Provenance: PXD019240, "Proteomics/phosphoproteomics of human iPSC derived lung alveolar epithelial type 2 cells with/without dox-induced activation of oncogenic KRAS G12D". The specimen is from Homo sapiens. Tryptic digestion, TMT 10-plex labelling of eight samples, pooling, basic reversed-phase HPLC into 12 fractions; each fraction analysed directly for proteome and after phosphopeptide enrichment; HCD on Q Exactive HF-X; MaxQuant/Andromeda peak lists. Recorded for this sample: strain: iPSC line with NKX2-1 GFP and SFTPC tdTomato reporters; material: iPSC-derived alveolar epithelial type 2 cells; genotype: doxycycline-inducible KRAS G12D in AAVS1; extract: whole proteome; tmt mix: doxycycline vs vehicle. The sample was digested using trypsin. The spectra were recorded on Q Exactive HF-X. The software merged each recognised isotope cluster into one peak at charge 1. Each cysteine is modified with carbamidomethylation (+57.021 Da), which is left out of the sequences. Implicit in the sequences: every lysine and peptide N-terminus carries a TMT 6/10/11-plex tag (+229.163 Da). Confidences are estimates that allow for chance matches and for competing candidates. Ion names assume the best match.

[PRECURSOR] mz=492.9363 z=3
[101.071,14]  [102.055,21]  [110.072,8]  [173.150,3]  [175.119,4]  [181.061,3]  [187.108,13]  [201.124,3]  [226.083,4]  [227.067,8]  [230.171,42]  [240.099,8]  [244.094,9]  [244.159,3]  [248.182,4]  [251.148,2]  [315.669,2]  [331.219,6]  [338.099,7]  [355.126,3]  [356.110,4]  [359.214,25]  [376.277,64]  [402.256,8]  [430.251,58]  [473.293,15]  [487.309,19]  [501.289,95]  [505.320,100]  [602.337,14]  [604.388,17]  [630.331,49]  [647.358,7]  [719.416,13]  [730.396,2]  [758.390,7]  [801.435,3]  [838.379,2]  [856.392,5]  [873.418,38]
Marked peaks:
| m/z | ion |
|---|---|
| 376.277 | y(1) +K |
| 505.320 | y(2) +E |
| 604.388 | y(3) +V |
| 719.416 | y(4) +D |
| 359.214 | b(1) +E |
| 430.251 | b(2) +A |
| 501.289 | b(3) +A |
| 630.331 | b(4) +E |
| 758.390 | b(5) +Q |
| 873.418 | b(6) +D |
| 487.309 | y(2)-H2O |
| 244.159 | y(2)-H2O²⁺ |
| 856.392 | b(6)-NH3 |
| 331.219 | a(1) |
| 402.256 | a(2) |
| 473.293 | a(3) |
| 602.337 | a(4) |
| 730.396 | a(5) |
| 244.094 | int. QD |
| 101.071 | immonium Q |
| 102.055 | immonium E |
| 230.171 | whole tag |
Call: EAAEQDVEK (high)
PTMs: only the fixed ones
Calculated mass: 1475.7873 Da
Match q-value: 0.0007
Protein's organism: Homo sapiens
Precursor neutral mass: 1475.787 Da
Stretches of unproven order: none